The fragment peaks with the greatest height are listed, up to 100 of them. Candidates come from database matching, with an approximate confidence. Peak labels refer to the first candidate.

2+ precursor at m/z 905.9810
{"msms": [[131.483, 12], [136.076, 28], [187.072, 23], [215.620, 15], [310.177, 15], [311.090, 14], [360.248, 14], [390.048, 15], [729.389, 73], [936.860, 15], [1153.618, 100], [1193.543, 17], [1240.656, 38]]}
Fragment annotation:
1153.62 → y11
729.39 → y7
1240.66 → y12
187.07 → int. GE
ID: LGTGELSPDLVPADTIGR (confidence 60%)

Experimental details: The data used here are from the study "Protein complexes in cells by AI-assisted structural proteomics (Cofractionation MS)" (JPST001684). Sample source (organism): Bacillus subtilis subsp. subtilis str. 168. Conditions of this sample: strain: 168. Proteolysis: trypsin. The mass spectrometer was Q Exactive.